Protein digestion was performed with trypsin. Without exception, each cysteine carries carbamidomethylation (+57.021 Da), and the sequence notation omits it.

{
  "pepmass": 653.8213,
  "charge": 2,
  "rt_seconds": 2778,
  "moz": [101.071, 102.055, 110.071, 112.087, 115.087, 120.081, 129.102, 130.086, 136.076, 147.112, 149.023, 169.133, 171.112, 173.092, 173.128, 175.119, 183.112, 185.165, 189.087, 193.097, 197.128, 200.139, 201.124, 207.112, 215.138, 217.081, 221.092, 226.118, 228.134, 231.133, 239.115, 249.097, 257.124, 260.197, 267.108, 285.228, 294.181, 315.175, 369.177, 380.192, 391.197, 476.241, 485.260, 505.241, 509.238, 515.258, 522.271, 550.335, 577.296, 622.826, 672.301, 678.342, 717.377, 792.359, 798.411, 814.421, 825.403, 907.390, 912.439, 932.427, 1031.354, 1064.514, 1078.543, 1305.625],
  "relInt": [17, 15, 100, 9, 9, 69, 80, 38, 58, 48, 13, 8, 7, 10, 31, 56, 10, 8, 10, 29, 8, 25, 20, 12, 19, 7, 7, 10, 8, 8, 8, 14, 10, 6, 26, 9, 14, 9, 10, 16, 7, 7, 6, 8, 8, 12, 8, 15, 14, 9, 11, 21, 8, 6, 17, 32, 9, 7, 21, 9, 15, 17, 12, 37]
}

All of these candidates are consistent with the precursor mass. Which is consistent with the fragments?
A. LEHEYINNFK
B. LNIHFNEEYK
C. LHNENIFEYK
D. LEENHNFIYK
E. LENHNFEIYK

A
Matched b and y ions stand at 8 for A, 2 for B, 1 for C, 2 for D and 2 for E.

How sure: strong, 90%
Ions assigned:
102.055	imm. E
110.071	imm. H
120.081	imm. F
129.102	y1-H2O
130.086	y1-NH3
136.076	imm. Y
147.112	y1
215.138	a2
294.181	y2
380.192	b3
391.197	y3-NH3
505.241	y4-NH3
509.238	b4
522.271	y4
672.301	b5
798.411	y6
1064.514	y8